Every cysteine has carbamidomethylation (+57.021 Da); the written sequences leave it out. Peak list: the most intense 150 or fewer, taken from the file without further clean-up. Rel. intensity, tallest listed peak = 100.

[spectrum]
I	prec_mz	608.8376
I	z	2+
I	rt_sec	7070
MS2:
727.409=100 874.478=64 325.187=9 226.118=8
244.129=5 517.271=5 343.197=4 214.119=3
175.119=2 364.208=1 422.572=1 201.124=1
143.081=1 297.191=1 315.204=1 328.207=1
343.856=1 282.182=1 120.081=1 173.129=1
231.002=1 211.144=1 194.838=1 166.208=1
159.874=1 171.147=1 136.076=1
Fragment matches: 175.119 y1 +R, 517.271 y5, 727.409 y7 +PI, 364.208 y7(2+), 874.478 y8 +F, 143.081 b1 +(carb)-V, 244.129 b2 +T, 343.197 b3 +V, 226.118 b2-18, 325.187 b3-18, 315.204 a3, 173.129 internal TV-28, 201.124 internal TV, 211.144 internal PI, 120.081 F immonium
Peptide matches: {"(carb)-VTVFPIGIGDR": 0.85, "another sequence or form": 0.15}
Chemical formula: C55H89N15O16; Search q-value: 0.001; Taxon: Homo sapiens; Measured neutral mass: 1215.661 Da; Order taken from the database: P5-I6, G7-D10

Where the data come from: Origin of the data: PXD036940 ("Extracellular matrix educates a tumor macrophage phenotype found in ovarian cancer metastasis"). Origin (species): Homo sapiens. The sample: clinical group: ovarian cancer metastasis; extract: ECM enrichment, urea solubilization, trypsin digest. The peptides result from digestion with trypsin. Instrument | Q Exactive.